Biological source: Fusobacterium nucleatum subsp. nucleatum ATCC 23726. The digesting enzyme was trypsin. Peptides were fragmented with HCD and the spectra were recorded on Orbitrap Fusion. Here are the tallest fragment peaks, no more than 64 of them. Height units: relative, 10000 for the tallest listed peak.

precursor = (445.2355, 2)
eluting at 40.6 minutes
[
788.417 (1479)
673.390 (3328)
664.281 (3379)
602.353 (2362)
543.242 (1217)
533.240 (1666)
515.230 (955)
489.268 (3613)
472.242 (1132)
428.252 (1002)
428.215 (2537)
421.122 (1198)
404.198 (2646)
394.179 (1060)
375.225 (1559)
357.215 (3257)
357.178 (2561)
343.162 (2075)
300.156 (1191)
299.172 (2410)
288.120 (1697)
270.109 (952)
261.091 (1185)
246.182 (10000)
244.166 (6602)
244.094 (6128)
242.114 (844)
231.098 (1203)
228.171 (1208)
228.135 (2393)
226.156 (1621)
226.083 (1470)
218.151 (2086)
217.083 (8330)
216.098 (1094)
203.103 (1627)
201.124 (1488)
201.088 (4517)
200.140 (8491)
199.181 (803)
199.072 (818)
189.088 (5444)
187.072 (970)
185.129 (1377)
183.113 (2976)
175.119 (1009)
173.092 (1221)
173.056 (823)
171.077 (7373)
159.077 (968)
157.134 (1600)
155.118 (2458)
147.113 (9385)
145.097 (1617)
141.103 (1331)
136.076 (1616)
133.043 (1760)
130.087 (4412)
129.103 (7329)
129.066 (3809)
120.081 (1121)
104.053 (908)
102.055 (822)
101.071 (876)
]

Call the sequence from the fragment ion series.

Charge 2+ and m/z 445.2355 put the neutral mass of the precursor at 888.456 Da.

y series, reading in from the C-terminus, initial value water plus a proton (19.018):
y1 147.113: +128.095 = K
y2 246.182: +99.069 = V
y3 375.225: +129.043 = E
y4 489.268: +114.043 = N
y5 602.353: +113.085 = L/I
y6 673.390: +71.037 = A
y7 788.417: +115.027 = D
Last y ion to whole peptide (MH+): 101.05 = T

b series, reading in from the N-terminus, initial value a proton (1.007):
b2 217.083: +216.076 = tentatively D + T, or E + S, order unknown
b3 288.120: +71.037 = A

The matching sequence is TDALNEVK, which has a calculated mass of 888.455 Da. Caveat: nothing in these steps tells L from I.

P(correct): 99%
Labelled peaks: y2 (246.182), y1 (147.113), b2 (217.083), y1-H2O (129.103), a2 (189.088), y1-NH3 (130.087), y4 (489.268), y6 (673.390), y3-H2O (357.215), int(LNE) (357.178), int(ALNE) (428.215), int(ALN) (299.172), y5 (602.353), int(NEV) (343.162), b3 (288.120), y3 (375.225), y7 (788.417), y2-H2O (228.171), int(DAL) (300.156), y4-NH3 (472.242), b3-H2O (270.109), imm E (102.055), b2-H2O (199.072)